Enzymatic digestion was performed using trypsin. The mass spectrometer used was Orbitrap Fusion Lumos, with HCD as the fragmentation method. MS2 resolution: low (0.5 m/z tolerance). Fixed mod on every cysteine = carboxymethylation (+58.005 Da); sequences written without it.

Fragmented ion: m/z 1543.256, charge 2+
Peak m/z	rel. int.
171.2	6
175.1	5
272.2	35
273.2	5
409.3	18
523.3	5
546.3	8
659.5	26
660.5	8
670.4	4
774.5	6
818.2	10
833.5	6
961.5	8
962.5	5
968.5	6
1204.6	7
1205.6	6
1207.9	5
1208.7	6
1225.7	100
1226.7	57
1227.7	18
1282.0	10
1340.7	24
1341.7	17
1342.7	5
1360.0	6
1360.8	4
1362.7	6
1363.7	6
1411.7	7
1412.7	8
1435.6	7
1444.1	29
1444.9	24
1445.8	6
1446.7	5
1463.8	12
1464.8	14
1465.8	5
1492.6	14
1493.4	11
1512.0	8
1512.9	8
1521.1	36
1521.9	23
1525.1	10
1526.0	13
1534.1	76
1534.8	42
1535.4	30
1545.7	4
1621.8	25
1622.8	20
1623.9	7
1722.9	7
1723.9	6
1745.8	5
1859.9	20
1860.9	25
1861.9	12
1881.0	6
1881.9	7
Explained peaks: y1+ +R 175.1, y2+ +P 272.2, y3+ +H 409.3, y4+ +H 546.3, y5+ +I 659.5, y6+ +D 774.5, y8+ +GH 968.5, y11+ +GSL 1225.7, y12+ +N[Deamidated] 1340.7, y13+ +A 1411.7, y15+ +PI 1621.8, y16+ +T 1722.9, y18+ +SA 1881.0, y23++ 1282.0, y27++ 1444.1, y28++ +P 1492.6, b6+ 523.3, b7+ +F 670.4, b8+ +Y 833.5, b9+ +Q 961.5, b11+ +GW 1204.6, b13+ +SA 1362.7, b14+ +T 1463.8, b18+ 1859.9, a2+ 171.2, prec-H2O++ 1534.1, y5+ M+1 660.5, b9+ M+1 962.5, b11+ M+1 1205.6, y11+ M+1 1226.7, y12+ M+1 1341.7, b13+ M+1 1363.7, y13+ M+1 1412.7, b14+ M+1 1464.8, y15+ M+1 1622.8, y16+ M+1 1723.9, b18+ M+1 1860.9, y18+ M+1 1881.9
Peptide call: TPPAGVFYQGWSATPIAN[Deamidated]GSLGHDIHHPR at M+1 (0.70); TPPAGVFYQ[Deamidated]GWSATPIAN[Deamidated]GSLGHDIHHPR (0.15)
The extra dalton could be deamidation or an isotope peak.
Neutral mass: 3084.497 Da (M+1 peak)